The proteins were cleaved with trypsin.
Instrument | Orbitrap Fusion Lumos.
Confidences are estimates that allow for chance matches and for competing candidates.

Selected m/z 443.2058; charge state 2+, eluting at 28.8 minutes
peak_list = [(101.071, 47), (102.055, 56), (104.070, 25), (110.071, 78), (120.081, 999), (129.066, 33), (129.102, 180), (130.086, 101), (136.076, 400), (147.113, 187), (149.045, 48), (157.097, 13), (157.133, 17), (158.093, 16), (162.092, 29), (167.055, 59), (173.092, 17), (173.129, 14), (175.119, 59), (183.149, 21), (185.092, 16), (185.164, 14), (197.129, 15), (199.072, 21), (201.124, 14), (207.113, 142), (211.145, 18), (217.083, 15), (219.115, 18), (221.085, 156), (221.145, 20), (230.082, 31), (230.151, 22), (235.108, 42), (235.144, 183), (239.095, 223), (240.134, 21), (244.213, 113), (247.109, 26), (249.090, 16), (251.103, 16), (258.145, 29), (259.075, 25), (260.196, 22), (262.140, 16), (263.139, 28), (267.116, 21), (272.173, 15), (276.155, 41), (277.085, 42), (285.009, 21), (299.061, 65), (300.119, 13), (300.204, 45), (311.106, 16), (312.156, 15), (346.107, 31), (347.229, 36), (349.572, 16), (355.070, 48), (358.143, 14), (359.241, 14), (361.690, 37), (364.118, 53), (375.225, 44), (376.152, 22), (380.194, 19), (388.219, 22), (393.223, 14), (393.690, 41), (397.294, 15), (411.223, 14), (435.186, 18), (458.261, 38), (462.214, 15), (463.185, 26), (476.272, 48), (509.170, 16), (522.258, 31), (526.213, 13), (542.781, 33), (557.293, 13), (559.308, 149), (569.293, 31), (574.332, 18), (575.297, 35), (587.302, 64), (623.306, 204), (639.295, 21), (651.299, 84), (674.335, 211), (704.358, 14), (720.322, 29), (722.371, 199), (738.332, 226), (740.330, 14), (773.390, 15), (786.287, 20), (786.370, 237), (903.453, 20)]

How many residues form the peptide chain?
The peptide is 7 residues long.

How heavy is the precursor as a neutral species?
884.397 Da, from (m/z − 1.00728) × 2.

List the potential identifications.
1. FSEM[+15.9949]VEK - secure

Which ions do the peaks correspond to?
102.06 is imm E | 120.08 is imm F | 129.10 is y1-H2O | 130.09 is y1-NH3 | 147.11 is y1 | 207.11 is a2 | 235.11 is b2 | 258.15 is y2-H2O | 276.16 is y2 | 346.11 is internal-SEM[+15.9949]-H2O | 358.14 is internal-EM[+15.9949]V-H2O | 364.12 is internal-SEM[+15.9949] | 375.23 is y3 | 376.15 is internal-EM[+15.9949]V | 458.26 is y4-CH4SO | 463.19 is internal-SEM[+15.9949]V | 522.26 is y4 | 587.30 is y5-CH4SO | 651.30 is y5 | 674.34 is y6-CH4SO | 720.32 is y6-H2O | 738.33 is y6
Probable second peptide in the scan: VYM[+15.9949]ESIK, 2+, precursor 443.22. Ions: 260.20 is y2 | 263.14 is b2 | 347.23 is y3 | 476.27 is y4 | 623.31 is y5 | 786.37 is y6